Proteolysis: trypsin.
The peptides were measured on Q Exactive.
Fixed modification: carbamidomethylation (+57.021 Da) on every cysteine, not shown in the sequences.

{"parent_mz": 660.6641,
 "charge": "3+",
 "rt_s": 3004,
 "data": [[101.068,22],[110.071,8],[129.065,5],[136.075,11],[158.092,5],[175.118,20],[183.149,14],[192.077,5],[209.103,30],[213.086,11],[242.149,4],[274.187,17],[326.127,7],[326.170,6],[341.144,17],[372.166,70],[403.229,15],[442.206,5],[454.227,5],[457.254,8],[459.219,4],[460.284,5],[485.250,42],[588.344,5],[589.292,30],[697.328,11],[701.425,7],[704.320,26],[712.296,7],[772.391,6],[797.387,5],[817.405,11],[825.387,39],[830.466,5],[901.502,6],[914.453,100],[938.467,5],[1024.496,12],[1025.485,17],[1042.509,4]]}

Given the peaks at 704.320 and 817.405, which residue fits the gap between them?
The gap is 113.085, which matches leucine or isoleucine (L/I), residue mass 113.084.

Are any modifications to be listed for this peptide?
Negative.

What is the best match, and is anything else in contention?
AHYIPDQIQPIDADEVR (99%)

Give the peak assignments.
175.12,y1 +R
274.19,y2 +V
403.23,y3 +E
589.29,y5 +AD
704.32,y6 +D
817.41,y7 +I
914.45,y8 +P
1042.51,y9 +Q
209.10,b2 +AH
372.17,b3 +Y
485.25,b4 +I
697.33,b6 +PD
825.39,b7 +Q
938.47,b8 +I
158.09,y1-NH3
1024.50,y9-H2O
1025.49,y9-NH3
457.25,a4
797.39,a7
213.09,internal-PD
242.15,internal-QI
326.17,internal-IPD
341.14,internal-PDQ
454.23,internal-IPDQ
110.07,Imm-H
136.08,Imm-Y

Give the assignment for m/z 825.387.
m/z 825.387 is b7: the first 7 residues (AHYIPDQ), charge 1+.

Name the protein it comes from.
Protein-export membrane protein SecF (secF, A0AA87NSH6, Treponema medium), residues 143 to 159.

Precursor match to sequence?
Calculated m/z: 660.6656; error: -2.2 ppm.

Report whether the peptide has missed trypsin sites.
Count: 0.